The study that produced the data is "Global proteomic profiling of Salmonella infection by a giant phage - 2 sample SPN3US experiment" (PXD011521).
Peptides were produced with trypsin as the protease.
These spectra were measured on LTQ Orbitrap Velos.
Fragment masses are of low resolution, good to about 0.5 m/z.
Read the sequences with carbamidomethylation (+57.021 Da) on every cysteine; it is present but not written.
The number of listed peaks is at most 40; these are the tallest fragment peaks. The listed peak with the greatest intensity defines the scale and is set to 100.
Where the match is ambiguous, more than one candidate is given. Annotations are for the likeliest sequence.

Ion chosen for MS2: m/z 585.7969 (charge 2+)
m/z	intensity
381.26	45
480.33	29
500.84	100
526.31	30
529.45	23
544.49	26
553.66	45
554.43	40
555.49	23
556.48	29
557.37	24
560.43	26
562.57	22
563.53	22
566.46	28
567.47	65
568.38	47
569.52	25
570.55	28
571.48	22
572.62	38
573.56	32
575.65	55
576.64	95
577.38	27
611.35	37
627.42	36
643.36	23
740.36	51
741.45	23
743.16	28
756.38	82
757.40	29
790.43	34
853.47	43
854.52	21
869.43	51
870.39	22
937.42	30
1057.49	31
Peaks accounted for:
* 381.26 = y3
* 480.33 = y4
* 500.84 = y8^2
* 526.31 = b5-18
* 529.45 = y9^2
* 576.64 = prec-18^2
* 627.42 = y5
* 756.38 = y6
* 757.40 = y6 13C
* 790.43 = b7
* 869.43 = y7
* 870.39 = y7 13C
* 937.42 = b8
* 1057.49 = y9
Peptide candidates: {"LGMLEM[+15.9949]VFSK": "leaning, 75%", "LGM[+15.9949]LEMVFSK": "doubtful, 20%"}
The fragments leave the site open.